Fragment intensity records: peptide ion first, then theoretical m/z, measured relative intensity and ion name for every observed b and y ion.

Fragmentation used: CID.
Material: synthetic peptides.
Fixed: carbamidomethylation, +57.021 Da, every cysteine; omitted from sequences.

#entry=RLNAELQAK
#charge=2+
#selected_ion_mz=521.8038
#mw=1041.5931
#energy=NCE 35
    Product m/z    norm. int. %      annotation
         825.46             100              b7
         584.32              79              b5
         896.49              76              b8
         697.40              45              b6
         459.29              36              y4
         218.15              26              y2
         455.27              16              b4
         448.75              14           b8^2+
         349.20              12           b6^2+
         346.21               8              y3
         413.23               7           b7^2+
         886.50               7              y8
         384.24               5              b3
         659.37               5              y6
         443.75               4           y8^2+
         270.19               3              b2
         588.34               3              y5
         773.42               3              y7
         330.19               2           y6^2+
         292.66               2           b5^2+
         147.11               1              y1
         228.14               1           b4^2+
         387.21               1           y7^2+
         230.15               1           y4^2+
         294.67               1           y5^2+

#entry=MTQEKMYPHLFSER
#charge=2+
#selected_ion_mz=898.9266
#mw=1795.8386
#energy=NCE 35
    Product m/z    norm. int. %      annotation
         885.46             100              y7
        1048.52              63              y8
        1179.56              57              y9
         749.33              23              b6
         912.40              16              b7
         538.26              15              y4
        1307.66              13             y10
        1259.59              11             b10
         490.20               9              b4
         651.35               8              y5
         833.41               8          y13^2+
         654.33               7          y10^2+
         618.29               7              b5
         788.40               6              y6
         391.19               5              y3
        1406.66               5             b11
         782.88               5          y12^2+
        1146.51               5              b9
        1622.73               5             b13
        1436.70               5             y11
         718.85               3          y11^2+
        1009.45               2              b8
         573.76               2           b9^2+
         811.87               1          b13^2+
         361.15               1              b3
        1564.76               1             y12
         590.28               1           y9^2+
        1493.69               1             b12
         747.35               1          b12^2+
         304.16               1              y2
         630.30               1          b10^2+
         524.76               1           y8^2+
         505.23               1           b8^2+
         443.23               1           y7^2+
        1665.81               1             y13

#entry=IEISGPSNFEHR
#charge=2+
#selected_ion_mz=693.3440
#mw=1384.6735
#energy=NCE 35
    Product m/z    norm. int. %      annotation
         572.28             100          y10^2+
        1030.47              57              y9
         886.42              50              y7
         943.44              49              y8
         515.74              40           y9^2+
         684.36              31              b7
        1143.55              16             y10
         243.13              16              b2
         472.22              13           y8^2+
         636.80              13          y11^2+
         312.18              12              y2
         443.25              10              b4
         443.71              10           y7^2+
         588.29               9              y4
        1211.57               7             b11
         441.22               7              y3
         702.33               6              y5
         356.22               6              b3
         945.47               4              b9
        1074.51               4             b10
         789.36               4              y6
         500.27               4              b5
         798.40               1              b8
         606.29               1          b11^2+
        1272.60               1             y11
         597.32               1              b6

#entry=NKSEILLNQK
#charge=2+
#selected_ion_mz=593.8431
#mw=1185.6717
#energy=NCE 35
    Product m/z    norm. int. %      annotation
         944.54             100              y8
         857.51              31              y7
         615.38              26              y5
         389.21              22              y3
         728.47              22              y6
         502.30              20              y4
         798.47              20              b7
         536.82              17           y9^2+
         243.15              16              b2
         572.30              13              b5
         685.39              12              b6
         459.22               8              b4
         330.18               7              b3
         912.51               5              b8
        1040.57               5              b9
         275.17               2              y2
         520.79               2           b9^2+
         456.76               1           b8^2+
         429.26               1           y7^2+
         472.77               1           y8^2+
         399.74               1           b7^2+
         343.20               1           b6^2+
         364.74               1           y6^2+
        1072.64               1              y9
         286.66               1           b5^2+
         308.19               1           y5^2+

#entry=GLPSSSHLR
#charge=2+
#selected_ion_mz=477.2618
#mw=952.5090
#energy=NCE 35
    Product m/z    norm. int. %      annotation
         392.21             100           y7^2+
         783.41               7              y7
         686.36               2              y6
         599.33               2              y5
         512.29               1              y4
         171.11               1              b2
         779.40               1              b8
         288.20               1              y2
         425.26               1              y3
         666.32               1              b7
         175.12               1              y1
         442.23               1              b5
         355.20               1              b4
         268.17               1              b3
         448.75               1           y8^2+
         529.26               1              b6
         300.17               1           y5^2+
         343.68               1           y6^2+
         390.21               1           b8^2+
         256.65               1           y4^2+
         333.66               1           b7^2+

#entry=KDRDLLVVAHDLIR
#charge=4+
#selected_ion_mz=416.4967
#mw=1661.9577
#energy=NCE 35
    Product m/z    norm. int. %      annotation
         512.29             100          y13^3+
         461.78              65           y8^2+
         516.31              59              y4
         362.71              41           y6^2+
         327.19              37           y5^2+
         401.29              32              y3
         518.32              30           y9^2+
         383.22              26          b10^3+
         383.58              26          y10^3+
         288.20              25              y2
         574.86              25          y10^2+
         470.28              24           b8^2+
         724.41              22              y6
         175.12              21              y1
         473.95              20          y12^3+
         505.80              19           b9^2+
         400.23              11              b3
         653.37              10              y5
         371.22              10           b6^2+
         308.19               8           y8^3+
         823.48               7              y7
         258.13               7           b4^2+
         421.57               5          b11^3+
         421.92               5          y11^3+
         515.26               5              b4
         345.88               5           y9^3+
         459.26               4          b12^3+
         201.15               4           y3^2+
         632.37               3          y11^2+
         242.14               2           y6^3+
         314.67               2           b5^2+
         922.55               2              y8
         218.46               2           y5^3+
         244.13               2              b2
         275.16               1           y7^3+
         574.33               1          b10^2+
         688.39               1          b12^2+
         210.12               1           b5^3+
         628.34               1              b5
         420.75               1           b7^2+
         337.54               1           b9^3+
         172.42               1           b4^3+
         741.43               1              b6
         840.49               1              b7
         710.43               1          y12^2+
         134.08               1           b3^3+
         939.56               1              b8
         412.24               1           y7^2+
        1035.63               1              y9

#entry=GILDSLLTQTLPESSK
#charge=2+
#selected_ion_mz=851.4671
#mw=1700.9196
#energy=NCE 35
    Product m/z    norm. int. %      annotation
         547.27             100              y5
        1155.66              39             b11
         990.51              25              y9
         660.36              18              y6
         761.40              16              y7
        1103.59              15             y10
        1042.58              13             b10
         889.46              11              y8
         712.42              10              b7
         813.47               8              b8
         941.53               7              b9
         599.34               6              b6
         321.18               5              y3
        1381.76               3             b13
        1216.68               3             y11
        1468.79               2             b14
        1303.71               2             y12
        1418.74               2             y13
         766.41               2          y14^2+
         486.26               2              b5
        1555.82               1             b15
         450.22               1              y4
         399.22               1              b4
        1252.71               1             b12
         822.96               1          y15^2+
         709.87               1          y13^2+
         284.20               1              b3
         652.36               1          y12^2+
         608.84               1          y11^2+
         552.30               1          y10^2+
        1531.82               1             y14
         495.76               1           y9^2+
         445.23               1           y8^2+

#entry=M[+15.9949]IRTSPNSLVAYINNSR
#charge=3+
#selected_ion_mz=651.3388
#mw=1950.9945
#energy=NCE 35
    Product m/z    norm. int. %      annotation
         558.30             100          b10^2+
         593.82              95          b11^2+
         837.42              57              y7
         675.35              54          b12^2+
         731.89              53          b13^2+
         766.38              47              y6
         508.76              39           b9^2+
         490.24              36              y4
         603.32              33              y5
         845.93              20          b15^2+
         846.44              20          y15^2+
         936.49              15              y8
         788.91              14          b14^2+
         468.75               9           y8^2+
        1016.52               8              b9
         376.19               8              y3
         889.45               6          b16^2+
        1115.59               5             b10
         452.22               5           b8^2+
         903.44               4              b8
         262.15               4              y2
         605.31               4              b5
         768.39               4          y14^2+
         383.70               4           y6^2+
        1186.62               3             b11
         717.87               3          y13^2+
         419.21               3           y7^2+
         816.40               2              b7
         625.83               2          y11^2+
         525.29               2           y9^2+
         408.71               1           b7^2+
         702.36               1              b6
         518.28               1              b4
         902.99               1          y16^2+
         417.23               1              b3
         261.13               1              b2
        1049.57               1              y9
        1250.65               1             y11
         303.16               1           b5^2+
        1349.69               1             b12
         302.16               1           y5^2+
        1462.77               1             b13
        1136.61               1             y10

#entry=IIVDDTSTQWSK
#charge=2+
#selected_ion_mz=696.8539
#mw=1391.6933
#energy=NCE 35
    Product m/z    norm. int. %      annotation
        1166.53             100             y10
        1067.46              42              y9
         583.77              28          y10^2+
         952.44              19              y8
         736.36              18              y6
         420.22              17              y3
         227.18              17              b2
         837.41              15              y7
         649.33              12              y5
         973.48               9              b9
         657.35               9              b6
         548.28               8              y4
        1159.56               8             b10
         640.31               7          y11^2+
         556.30               6              b5
         326.24               6              b3
         441.27               5              b4
         234.14               4              y2
        1246.59               3             b11
         744.38               3              b7
         845.43               3              b8
        1279.62               2             y11
         534.24               1           y9^2+
         419.21               1           y7^2+
         476.72               1           y8^2+